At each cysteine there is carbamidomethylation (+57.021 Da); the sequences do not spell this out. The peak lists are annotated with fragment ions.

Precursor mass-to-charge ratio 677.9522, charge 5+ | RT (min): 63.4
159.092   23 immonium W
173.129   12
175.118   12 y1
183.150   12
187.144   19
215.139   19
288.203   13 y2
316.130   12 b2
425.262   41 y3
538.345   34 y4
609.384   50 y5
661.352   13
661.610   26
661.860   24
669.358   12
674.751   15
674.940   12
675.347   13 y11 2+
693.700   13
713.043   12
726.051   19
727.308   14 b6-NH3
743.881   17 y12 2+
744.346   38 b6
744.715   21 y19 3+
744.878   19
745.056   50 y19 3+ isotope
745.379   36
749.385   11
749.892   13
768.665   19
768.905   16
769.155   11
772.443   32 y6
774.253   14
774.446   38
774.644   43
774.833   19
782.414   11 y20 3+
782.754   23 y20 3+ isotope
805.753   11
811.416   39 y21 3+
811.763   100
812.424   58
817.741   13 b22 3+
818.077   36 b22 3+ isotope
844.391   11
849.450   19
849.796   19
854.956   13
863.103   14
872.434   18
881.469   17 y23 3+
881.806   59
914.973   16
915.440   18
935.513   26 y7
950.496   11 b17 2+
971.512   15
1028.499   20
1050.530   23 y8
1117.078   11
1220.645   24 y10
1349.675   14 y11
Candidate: WEKDGQPLSLGPHIEIVHEGLDYYALHIR (99%)
PTMs: none; Formula: C156H233N41O44; Error: -0.3 ppm; Bond coverage: 16 of 28; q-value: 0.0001; Protein match: Titin (Ttn, A2ASS6); Residues: 33616-33644; Protein's organism: Mus musculus; Order taken from the database: W1-E2, K3-Q6, P7-L8, G11-V17, G20-L21

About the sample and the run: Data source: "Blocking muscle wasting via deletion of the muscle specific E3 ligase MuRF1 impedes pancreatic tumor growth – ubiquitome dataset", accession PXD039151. Organism of origin: Mus musculus. The study asks whether the muscle-specific E3 ubiquitin ligase MuRF1 is required for muscle wasting caused by pancreatic cancer. Wild-type and MuRF1 knockout mice received orthotopic KPC pancreatic tumor cells or saline (sham), and tibialis anterior muscles were collected over tumor progression. This dataset covers the ubiquitinome, measured on pooled muscle samples per group. Tibialis anterior muscles pooled per group (3-6 mice), proteins extracted and trypsin digested, diGly (K-ε-GG) peptides enriched with the PTMScan Ubiquitin Remnant Motif kit, LC-MS/MS on Orbitrap Fusion Lumos. Sample details: material: tibialis anterior muscle (pooled); extract: diGly (K-ε-GG) ubiquitin remnant peptide enrichment. Peptides were produced with trypsin as the protease. The instrument in this experiment was Orbitrap Fusion Lumos; ions were fragmented by HCD.